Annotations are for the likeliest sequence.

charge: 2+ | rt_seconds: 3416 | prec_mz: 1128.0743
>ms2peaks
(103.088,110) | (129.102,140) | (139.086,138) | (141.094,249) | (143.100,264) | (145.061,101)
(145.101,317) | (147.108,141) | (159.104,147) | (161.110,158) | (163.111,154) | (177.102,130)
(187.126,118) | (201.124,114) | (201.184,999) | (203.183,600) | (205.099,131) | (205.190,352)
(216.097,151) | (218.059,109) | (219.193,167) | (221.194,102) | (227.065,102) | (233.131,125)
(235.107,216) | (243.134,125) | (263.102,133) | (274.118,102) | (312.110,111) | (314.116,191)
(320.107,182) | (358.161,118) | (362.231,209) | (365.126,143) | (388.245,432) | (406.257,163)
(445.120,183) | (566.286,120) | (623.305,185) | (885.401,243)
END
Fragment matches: 406.26 b1 +(itraq8)-T | 566.29 b2 +C(cam) | 623.31 b3 +G | 885.40 b5 +FD
Likeliest peptide: (itraq8)-TC(cam)GFDFSGALEDISK(itraq8) (prob. 90%)
PTMs: an iTRAQ 8-plex tag on the N-terminus, carbamidomethylation on C2 and an iTRAQ 8-plex tag on K15
Calculated mass: 2254.1401 Da
Mass error: -2.7 ppm
Neutral mass: 2254.134 Da

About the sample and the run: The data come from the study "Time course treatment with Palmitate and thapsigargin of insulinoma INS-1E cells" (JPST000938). The sample was taken from Rattus rattus. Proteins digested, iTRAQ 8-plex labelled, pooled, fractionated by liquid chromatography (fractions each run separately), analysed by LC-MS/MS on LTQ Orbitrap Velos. Recorded for this sample: material: INS-1E insulinoma cells; strain: INS-1E. Digestion of the proteins employed trypsin. These are HCD spectra acquired on LTQ Orbitrap Velos.